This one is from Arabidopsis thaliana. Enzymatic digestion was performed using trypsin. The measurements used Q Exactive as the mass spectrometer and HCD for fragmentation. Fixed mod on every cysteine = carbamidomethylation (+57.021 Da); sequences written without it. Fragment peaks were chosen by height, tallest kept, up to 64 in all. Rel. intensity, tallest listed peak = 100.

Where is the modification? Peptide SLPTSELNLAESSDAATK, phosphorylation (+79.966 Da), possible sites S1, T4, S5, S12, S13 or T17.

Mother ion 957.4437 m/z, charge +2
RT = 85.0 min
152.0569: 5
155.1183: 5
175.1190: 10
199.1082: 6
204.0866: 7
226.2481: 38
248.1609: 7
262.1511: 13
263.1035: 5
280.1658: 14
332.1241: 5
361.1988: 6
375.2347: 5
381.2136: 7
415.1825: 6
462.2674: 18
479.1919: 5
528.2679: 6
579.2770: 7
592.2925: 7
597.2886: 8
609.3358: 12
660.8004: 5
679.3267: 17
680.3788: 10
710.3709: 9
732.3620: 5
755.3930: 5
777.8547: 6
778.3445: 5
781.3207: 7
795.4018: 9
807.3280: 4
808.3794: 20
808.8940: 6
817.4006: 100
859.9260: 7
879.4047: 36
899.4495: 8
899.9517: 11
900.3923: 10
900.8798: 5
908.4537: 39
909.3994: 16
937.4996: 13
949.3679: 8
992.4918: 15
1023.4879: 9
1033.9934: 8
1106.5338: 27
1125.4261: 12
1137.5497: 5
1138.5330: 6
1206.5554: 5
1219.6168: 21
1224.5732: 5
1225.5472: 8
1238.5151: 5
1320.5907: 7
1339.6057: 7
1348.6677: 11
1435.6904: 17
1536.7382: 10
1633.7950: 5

Ion evidence (y16²⁺ at 817.4006, y15 at 1536.7382 and y16 at 1633.7950) fits S1, not T4. Agreement with y16²⁺ at 817.4006, y14 at 1435.6904 and y15 at 1536.7382 is found for S1 but not for S5. The modification must be on S1, not on S12, to fit y16²⁺ at 817.4006, y9 at 879.4047 and y12 at 1219.6168. Position of the modification: S1. Written out: S(ph)LPTSELNLAESSDAATK.

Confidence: high
Ions assigned: int PT at 199.1082, y2 at 248.1609, b3-H3PO4 at 280.1658, b4-H3PO4 at 381.2136, int PTSE at 415.1825, b4 at 479.1919, int PTSEL at 528.2679, y6 at 592.2925, b6-H3PO4 at 597.2886, y7 at 679.3267, b7-H3PO4 at 710.3709, y8 at 808.3794, y16-NH3²⁺ at 808.8940, y16²⁺ at 817.4006, y9 at 879.4047, precursor-H3PO4²⁺ at 908.4537, b9-H3PO4 at 937.4996, y10 at 992.4918, y12 at 1219.6168, y13 at 1348.6677, y14 at 1435.6904, y15 at 1536.7382, y16 at 1633.7950